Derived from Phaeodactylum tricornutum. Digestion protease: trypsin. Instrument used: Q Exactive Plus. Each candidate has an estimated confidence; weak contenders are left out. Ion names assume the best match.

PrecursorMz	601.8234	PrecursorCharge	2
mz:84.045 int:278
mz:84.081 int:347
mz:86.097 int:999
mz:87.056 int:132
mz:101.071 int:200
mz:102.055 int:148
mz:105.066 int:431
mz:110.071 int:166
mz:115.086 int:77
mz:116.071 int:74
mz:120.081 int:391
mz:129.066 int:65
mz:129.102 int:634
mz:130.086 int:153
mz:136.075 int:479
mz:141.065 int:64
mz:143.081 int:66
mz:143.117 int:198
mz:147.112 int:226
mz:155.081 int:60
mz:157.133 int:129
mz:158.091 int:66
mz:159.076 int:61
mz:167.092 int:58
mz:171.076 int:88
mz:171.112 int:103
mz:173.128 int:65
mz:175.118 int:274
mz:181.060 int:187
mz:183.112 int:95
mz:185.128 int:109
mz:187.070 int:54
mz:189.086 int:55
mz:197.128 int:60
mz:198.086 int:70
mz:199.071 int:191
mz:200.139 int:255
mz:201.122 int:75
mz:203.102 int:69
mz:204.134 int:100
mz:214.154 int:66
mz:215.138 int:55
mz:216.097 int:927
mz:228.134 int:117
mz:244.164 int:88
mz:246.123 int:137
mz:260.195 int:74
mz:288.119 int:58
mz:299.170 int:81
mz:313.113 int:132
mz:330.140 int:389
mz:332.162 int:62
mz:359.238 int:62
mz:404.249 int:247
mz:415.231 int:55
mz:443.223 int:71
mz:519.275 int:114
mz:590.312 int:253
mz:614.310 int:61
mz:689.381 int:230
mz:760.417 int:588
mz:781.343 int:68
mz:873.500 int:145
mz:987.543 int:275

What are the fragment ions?
86.097 immonium L/I, 216.097 b2+, 129.102 y1-H2O+, 760.417 y8+, 330.140 b3+, 84.081 immonium K-NH3, 84.045 immonium Q-NH3, 987.543 y10+, 200.139 int NI-CO, 590.312 y6+, 404.249 y4+, 689.381 y7+, 147.112 y1+, 101.071 immonium Q, 143.117 int AV-CO, 199.071 b2-NH3+, 130.086 y1-NH3+, 873.500 y9+, 313.113 b3-NH3+, 87.056 immonium N, 157.133 int IA-CO, 228.134 int NI, 519.275 y5+, 185.128 int IA, 171.112 int AV, 183.112 int SL-H2O, 299.170 int NIA, 201.122 int SL, 260.195 y2+, 443.223 b4+, 198.086 b2-H2O+, 173.128 int SL-CO, 159.076 int AD-CO, 415.231 a4+, 187.070 int AD

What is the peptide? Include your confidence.
#1 SQNIAVADGSLK 99%

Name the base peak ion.
At m/z 86.097 the ion is immonium L/I, which denotes the immonium ion of leucine or isoleucine.

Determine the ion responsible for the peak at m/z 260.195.
The annotation at m/z 260.195 is y2+, which stands for the last 2 residues (LK), charge 1+.

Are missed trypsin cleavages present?
None were missed.

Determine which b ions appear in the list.
b2, b3 and b4.